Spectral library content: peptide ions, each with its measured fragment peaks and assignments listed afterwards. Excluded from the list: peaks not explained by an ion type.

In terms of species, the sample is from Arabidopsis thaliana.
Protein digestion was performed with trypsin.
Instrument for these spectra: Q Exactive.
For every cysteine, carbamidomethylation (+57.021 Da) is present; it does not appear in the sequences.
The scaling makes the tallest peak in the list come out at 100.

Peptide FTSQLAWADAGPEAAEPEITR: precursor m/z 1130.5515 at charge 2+
(464.2107,3) = b4+,(559.2886,2) = b5-H2O+,(577.3071,3) = b5+
(615.3474,18) = y5+,(648.3354,4) = b6+,(744.3900,6) = y6+
(815.4286,7) = y7+,(833.4077,5) = y16-H2O++,(886.4654,4) = y8+
(905.4592,3) = b8+,(1112.5601,28) = y10+,(1169.5846,41) = y11+
(1240.6172,44) = y12+,(1355.6493,53) = y13+,(1426.6880,75) = y14+
(1612.7620,100) = y15+,(1683.8070,64) = y16+
Estimated confidence: 0.99

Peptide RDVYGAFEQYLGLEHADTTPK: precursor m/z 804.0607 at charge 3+
(534.2716,13) = b4+,(591.3073,23) = y11++,(662.3279,39) = b6+
(769.3819,14) = y7+,(809.3970,41) = b7+,(898.4185,18) = y8+
(938.4399,61) = b8+,(1066.5031,100) = b9+,(1068.5336,71) = y10+
(1181.6182,34) = y11+,(1229.5642,49) = b10+,(1342.6586,40) = b11+
(1399.6604,18) = b12+,(1641.7819,14) = b14+
Estimated confidence: 0.99